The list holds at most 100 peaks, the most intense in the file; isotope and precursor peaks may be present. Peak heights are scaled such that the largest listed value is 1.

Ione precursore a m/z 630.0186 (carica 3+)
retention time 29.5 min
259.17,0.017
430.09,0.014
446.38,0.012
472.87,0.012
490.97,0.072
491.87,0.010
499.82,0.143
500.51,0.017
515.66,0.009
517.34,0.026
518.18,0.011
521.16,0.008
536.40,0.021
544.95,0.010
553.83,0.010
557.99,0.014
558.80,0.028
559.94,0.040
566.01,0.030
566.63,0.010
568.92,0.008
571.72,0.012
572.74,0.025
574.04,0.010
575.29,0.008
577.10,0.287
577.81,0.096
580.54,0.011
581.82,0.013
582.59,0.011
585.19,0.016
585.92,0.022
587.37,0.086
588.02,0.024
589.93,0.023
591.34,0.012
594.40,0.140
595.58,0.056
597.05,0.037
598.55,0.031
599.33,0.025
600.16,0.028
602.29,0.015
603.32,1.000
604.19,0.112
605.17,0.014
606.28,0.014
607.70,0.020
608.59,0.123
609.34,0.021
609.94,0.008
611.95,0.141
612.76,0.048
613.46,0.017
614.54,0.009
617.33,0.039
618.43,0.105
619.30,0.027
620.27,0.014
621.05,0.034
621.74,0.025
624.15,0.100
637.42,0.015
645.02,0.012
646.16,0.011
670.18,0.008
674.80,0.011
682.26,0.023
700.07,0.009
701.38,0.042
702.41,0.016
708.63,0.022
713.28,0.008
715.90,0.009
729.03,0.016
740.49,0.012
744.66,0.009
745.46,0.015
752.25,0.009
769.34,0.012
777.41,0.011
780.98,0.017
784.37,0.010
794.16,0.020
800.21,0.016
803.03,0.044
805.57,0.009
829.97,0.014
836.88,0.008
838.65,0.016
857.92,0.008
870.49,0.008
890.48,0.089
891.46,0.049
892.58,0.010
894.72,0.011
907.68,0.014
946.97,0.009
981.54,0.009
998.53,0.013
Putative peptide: VLADHLAGLPTVNNGLQR - near certain
Modified residues: none | Chemical formula: C82H138N26O25 | Monoisotopic mass: 1887.0326 Da | Explained intensity: 18% | Cleavages seen: 5 of 17 | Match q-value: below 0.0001
Annotated peaks:
y9++ 499.82
y5 587.37
b12++ 594.40
prec-H2O+++ 624.15
y6 701.38
y6 isotope 702.41
b14++ 708.63
y15++ 803.03
b9 890.48
b9 isotope 891.46

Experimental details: Source species: Eubacterium limosum. Experimental condition: strain: ATCC 8486; genome: CP019962.1; material: cells; treatment: gamma-butyrobetaine as growth substrate; dose: 50 mM; medium: defined anaerobic low salt medium. The protease used was trypsin. Run on Orbitrap Fusion. The fragment scans are low resolution (about ±0.5 m/z).